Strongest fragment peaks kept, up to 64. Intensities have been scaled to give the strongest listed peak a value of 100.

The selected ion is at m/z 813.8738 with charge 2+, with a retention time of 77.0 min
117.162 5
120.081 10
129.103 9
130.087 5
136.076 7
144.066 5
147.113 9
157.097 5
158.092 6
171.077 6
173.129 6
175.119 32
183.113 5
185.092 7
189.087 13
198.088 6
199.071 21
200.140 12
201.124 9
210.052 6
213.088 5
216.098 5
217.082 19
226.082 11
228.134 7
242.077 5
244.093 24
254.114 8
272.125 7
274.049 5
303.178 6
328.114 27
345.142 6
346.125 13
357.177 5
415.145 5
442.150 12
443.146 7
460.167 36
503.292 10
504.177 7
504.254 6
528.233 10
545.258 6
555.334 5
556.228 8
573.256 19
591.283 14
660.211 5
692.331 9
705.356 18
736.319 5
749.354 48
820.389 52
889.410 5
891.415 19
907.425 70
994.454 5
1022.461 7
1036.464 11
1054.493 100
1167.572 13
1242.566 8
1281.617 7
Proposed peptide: DTENIFSAGTSSNGAR
Conf.: near certain
Elemental formula: C65H103N21O28; Theoretical neutral mass: 1625.7281 Da; Explained intensity: 73%; Bonds covered: 12 of 15; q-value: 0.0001; Neutral mass: 1625.733 Da
Peak identities: y11 = 1054.493, y10 = 907.425, y9 = 820.389, y8 = 749.354, b4 = 460.167, y1 = 175.119, b3-H2O = 328.114, int EN = 244.093, b2-H2O = 199.071, b2 = 217.082, b5 = 573.256, y6 = 591.283, b3 = 346.125, a2 = 189.087, y12 = 1167.572, int NI-CO = 200.140, b10 = 1036.464, int EN-H2O = 226.082, imm F = 120.081, y7 = 692.331, b5-NH3 = 556.228, int NI = 228.134, b4-NH3 = 443.146, y13 = 1281.617, y3 = 303.178, y1-NH3 = 158.092, int TEN = 345.142, y5 = 504.254, a5 = 545.258, int SAG-H2O = 198.088, int SAG = 216.098, y10-H2O = 889.410, int ENI = 357.177

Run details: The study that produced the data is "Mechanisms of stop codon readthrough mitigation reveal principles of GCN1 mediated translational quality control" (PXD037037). The study covers Caenorhabditis elegans and Homo sapiens. The protease here was trypsin. Data were collected with HCD fragmentation on Q Exactive HF.